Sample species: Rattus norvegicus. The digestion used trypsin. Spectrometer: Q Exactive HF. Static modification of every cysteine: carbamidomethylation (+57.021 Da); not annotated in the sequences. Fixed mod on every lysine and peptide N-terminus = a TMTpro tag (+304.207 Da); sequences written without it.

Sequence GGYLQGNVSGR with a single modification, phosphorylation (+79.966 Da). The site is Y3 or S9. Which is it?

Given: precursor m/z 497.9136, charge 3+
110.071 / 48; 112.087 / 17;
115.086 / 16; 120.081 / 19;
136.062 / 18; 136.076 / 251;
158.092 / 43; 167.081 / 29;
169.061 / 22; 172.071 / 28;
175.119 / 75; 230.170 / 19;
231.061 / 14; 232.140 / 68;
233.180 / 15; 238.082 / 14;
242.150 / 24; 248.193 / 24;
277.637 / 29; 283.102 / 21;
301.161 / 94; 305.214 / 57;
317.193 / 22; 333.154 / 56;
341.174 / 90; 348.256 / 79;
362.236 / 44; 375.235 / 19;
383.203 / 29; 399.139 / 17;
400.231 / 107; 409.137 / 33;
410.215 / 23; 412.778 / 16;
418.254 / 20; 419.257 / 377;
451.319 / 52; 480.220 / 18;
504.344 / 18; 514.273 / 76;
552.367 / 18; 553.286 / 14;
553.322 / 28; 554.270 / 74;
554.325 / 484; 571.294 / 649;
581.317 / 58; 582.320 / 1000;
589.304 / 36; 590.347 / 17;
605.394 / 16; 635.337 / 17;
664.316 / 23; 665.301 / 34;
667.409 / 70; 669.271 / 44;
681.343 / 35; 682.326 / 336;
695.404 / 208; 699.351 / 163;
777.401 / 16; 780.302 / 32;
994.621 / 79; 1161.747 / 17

The modified residue is S9: GGYLQGNVS[+79.9663]GR. The signal assigned to b3+ at 582.320, y6+ at 669.271 and b4+ at 695.404 is compatible with S9 and not with Y3.

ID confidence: secure, 99%
Marked peaks: 112.087 imm. R-NH3, 136.076 imm. Y, 158.092 y1-NH3+, 172.071 internal GN, 175.119 y1+, 232.140 y2+, 242.150 internal LQ, 301.161 y3-H3PO4+, 305.214 whole tag, 362.236 b1+, 399.139 y3+, 400.231 y4-H3PO4+, 419.257 b2+, 514.273 y5-H3PO4+, 554.325 a3+, 571.294 y6-H3PO4+, 582.320 b3+, 667.409 a4+, 669.271 y6+, 695.404 b4+, 699.351 y7-H3PO4+, 780.302 y7-NH3+